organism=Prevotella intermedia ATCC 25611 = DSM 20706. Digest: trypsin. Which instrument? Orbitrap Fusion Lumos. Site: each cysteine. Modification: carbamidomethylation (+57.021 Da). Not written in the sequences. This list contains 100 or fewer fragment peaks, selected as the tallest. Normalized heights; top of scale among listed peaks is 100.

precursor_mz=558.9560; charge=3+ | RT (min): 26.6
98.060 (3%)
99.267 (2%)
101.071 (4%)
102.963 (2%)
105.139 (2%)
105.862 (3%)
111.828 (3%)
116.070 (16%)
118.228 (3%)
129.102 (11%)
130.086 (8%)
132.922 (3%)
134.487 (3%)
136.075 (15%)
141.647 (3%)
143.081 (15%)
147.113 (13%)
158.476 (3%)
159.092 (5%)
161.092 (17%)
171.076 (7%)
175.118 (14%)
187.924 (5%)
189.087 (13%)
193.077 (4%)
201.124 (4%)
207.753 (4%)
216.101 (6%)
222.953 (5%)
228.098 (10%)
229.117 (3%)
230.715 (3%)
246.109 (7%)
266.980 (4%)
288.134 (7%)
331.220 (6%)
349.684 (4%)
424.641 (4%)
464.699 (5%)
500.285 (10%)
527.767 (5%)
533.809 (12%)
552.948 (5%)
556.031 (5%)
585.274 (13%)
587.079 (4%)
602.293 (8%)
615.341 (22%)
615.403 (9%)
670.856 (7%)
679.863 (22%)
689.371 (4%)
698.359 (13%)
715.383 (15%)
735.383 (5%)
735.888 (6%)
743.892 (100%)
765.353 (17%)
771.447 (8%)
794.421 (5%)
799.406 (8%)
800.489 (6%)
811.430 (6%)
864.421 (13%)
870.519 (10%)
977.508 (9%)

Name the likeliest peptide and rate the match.
STGAEYVILGHSERR, 99%

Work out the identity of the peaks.
y_13++ (743.892), y_10++ (615.341), y_11++ (679.863), a_2+ (161.092), Imm-Y (136.075), y_12++ (715.383), y_1+ (175.118), b_2+ (189.087), y_9++ (533.809), b_3-H2O+ (228.098), b_2-H2O+ (171.076), y_11-H2O++ (670.856), b_3+ (246.109), y_13-NH3++ M+1 (735.888), y_2+ (331.220), y_14++ (794.421), y_13-NH3++ (735.383), parent-H2O+++ (552.948)

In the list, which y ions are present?
y1, y2, y9, y10, y11, y12, y13 and y14.

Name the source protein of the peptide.
Triosephosphate isomerase (tpiA, A0A2M8TS90), residues 539 to 553.